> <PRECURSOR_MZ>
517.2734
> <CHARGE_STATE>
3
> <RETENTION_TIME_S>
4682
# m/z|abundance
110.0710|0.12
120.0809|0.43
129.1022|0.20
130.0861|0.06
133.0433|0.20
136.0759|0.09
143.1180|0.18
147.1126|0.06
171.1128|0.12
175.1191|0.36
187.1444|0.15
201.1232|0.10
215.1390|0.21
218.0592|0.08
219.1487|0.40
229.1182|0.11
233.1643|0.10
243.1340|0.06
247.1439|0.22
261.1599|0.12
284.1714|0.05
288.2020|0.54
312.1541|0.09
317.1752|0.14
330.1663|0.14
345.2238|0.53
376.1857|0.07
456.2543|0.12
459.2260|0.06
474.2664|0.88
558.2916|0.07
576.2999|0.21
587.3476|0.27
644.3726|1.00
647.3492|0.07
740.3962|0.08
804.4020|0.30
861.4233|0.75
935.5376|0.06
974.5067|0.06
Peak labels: 175.12 y1 +R, 288.20 y2 +L, 345.22 y3 +G, 474.27 y4 +E, 587.35 y5 +L, 644.37 y6 +G, 804.40 y7 +C[Carbamidomethyl], 861.42 y8 +G, 974.51 y9 +L, 247.14 b2 +VF, 576.30 b5 +LDT, 456.25 y4-H2O, 558.29 b5-H2O, 219.15 a2, 143.12 int. LG-CO, 171.11 int. LG, 187.14 int. TL-CO, 201.12 int. LD-CO, 215.14 int. TL, 218.06 int. GC[Carbamidomethyl], 229.12 int. LD, 233.16 int. FL-CO, 243.13 int. LE, 261.16 int. FL, 312.15 int. LDT-H2O, 330.17 int. LDT, 376.19 int. FLD, 120.08 F immonium, 133.04 C(cam) immonium
Potential peptides:
- VFLDTLGC[Carbamidomethyl]GLEGLR: 99%
Modified residues: carbamidomethylation on C8
Elemental formula: C68H112N18O21S
Calculated mass: 1548.7970 Da
Bond coverage: 10 of 13
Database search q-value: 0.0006
Precursor neutral mass: 1548.798 Da
Cleavage: one end was not made by the enzyme
Residues the ladder does not order: V1-F2, L3-T5

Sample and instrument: Species: Sordaria macrospora. Cleavage enzyme: trypsin.